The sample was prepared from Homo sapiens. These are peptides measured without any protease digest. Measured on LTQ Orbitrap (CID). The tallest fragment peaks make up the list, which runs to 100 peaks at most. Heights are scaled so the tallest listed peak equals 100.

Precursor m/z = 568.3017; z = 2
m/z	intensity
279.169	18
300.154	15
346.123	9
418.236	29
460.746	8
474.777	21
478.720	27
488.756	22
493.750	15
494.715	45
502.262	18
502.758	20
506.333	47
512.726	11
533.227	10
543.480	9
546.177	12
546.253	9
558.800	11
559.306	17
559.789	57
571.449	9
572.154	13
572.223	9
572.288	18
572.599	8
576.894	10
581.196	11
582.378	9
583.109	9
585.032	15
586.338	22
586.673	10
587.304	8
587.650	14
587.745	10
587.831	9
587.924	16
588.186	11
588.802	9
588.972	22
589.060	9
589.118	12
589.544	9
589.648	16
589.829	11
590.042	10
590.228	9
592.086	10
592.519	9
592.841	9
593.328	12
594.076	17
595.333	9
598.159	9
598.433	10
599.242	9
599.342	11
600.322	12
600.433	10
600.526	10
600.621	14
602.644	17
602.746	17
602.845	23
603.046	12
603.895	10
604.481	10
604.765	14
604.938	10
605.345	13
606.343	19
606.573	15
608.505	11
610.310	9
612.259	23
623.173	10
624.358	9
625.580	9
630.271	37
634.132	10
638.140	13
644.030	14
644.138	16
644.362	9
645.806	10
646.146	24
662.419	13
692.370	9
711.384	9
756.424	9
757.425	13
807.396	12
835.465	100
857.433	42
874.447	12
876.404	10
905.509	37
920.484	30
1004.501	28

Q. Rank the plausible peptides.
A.
- TEDQGVKVFL	98%

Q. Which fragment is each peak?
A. y2+ (279.169) | y4+ (506.333) | y6+ (662.419) | y8+ (905.509) | b3+ (346.123) | b6+ (630.271) | b8+ (857.433) | b9+ (1004.501) | b9++ (502.758) | b6-H2O+ (612.259) | b9-H2O++ (493.750) | precursor-NH3++ (559.789)

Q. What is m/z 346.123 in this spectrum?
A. The m/z 346.123 peak is b3+, meaning the first 3 residues (TED), charge 1+.

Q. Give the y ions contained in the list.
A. y2, y4, y6 and y8.

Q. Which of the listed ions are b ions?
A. b3, b6, b8 and b9.